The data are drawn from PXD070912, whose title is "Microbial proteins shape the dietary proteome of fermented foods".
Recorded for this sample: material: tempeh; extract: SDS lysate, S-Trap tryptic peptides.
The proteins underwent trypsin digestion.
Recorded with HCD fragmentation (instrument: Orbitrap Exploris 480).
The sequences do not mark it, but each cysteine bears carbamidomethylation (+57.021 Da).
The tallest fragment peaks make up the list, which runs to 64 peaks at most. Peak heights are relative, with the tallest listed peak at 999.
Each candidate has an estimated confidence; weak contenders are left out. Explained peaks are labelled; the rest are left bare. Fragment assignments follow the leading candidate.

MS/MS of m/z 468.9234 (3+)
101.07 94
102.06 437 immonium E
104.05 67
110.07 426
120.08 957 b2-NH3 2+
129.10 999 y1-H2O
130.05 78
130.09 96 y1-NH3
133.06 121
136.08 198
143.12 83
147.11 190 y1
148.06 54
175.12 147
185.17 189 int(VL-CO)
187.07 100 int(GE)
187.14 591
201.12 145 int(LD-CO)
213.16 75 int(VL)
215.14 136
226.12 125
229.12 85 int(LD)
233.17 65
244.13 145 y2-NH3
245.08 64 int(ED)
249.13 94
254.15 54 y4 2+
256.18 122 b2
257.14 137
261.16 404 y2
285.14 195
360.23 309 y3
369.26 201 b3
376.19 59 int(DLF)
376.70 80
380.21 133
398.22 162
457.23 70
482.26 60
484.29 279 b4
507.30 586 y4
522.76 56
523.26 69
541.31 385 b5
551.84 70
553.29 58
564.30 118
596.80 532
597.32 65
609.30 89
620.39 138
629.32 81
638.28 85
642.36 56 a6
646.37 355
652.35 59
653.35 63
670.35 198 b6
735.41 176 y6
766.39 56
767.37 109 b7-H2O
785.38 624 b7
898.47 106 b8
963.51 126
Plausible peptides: {"RVLDGEDLFVNK": "moderate, 75%", "RVIDGEDLFVNK": "very weak, 25%"}
Leucine and isoleucine cannot be told apart here.
Measured neutral mass: 1403.748 Da